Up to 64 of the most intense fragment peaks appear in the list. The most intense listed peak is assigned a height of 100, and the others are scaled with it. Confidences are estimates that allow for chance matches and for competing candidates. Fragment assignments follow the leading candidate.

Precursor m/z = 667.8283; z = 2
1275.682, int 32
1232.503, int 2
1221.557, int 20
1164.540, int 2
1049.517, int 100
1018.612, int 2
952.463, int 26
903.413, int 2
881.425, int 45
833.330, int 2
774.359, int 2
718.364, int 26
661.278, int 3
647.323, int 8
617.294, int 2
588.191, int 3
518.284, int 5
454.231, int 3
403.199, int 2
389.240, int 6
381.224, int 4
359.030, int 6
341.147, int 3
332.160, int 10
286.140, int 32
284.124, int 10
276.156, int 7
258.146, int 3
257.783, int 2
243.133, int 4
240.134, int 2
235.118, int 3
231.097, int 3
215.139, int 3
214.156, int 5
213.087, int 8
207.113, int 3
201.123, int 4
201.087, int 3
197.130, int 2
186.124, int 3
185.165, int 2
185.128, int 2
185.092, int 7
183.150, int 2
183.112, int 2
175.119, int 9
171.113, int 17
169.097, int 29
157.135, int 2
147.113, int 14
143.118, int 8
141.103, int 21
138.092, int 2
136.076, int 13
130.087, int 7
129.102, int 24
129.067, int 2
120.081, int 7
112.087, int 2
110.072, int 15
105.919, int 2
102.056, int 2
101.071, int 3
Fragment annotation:
immonium E: 102.056
y1-H2O: 129.102
y1-NH3: 130.087
immonium Y: 136.076
int(PA-CO): 141.103
a2: 143.118
y1: 147.113
int(PA): 169.097
b2: 171.113
int(DP-CO): 185.092
int(AE): 201.087
int(DP): 213.087
int(EL-CO): 215.139
int(EL): 243.133
a3: 258.146
y2: 276.156
int(DPA): 284.124
b3: 286.140
int(PAY): 332.160
int(GDPA): 341.147
y3: 389.240
int(PAYA): 403.199
b5: 454.231
y4: 518.284
b6: 617.294
y5: 647.323
y6: 718.364
y7: 881.425
y8: 952.463
y9: 1049.517
y10: 1164.540
y11: 1221.557
Suggested sequence: IGDPAYAEELEK
Est. probability: 0.99
Close rivals: none found
Modified residues: none; Formula: C59H91N13O22; Calculated monoisotopic mass: 1333.6402 Da; Bond coverage: 11 of 11; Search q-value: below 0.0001; Source protein: Epoxyqueuosine reductase (queG, P97030); Position in protein: 343-354; Measured neutral mass: 1333.642 Da; Residues the ladder does not order: none

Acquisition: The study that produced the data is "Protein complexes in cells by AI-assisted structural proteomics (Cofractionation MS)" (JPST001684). Sample: Bacillus subtilis subsp. subtilis str. 168. Experimental condition: strain: 168. The protease used was trypsin. Recorded on Q Exactive.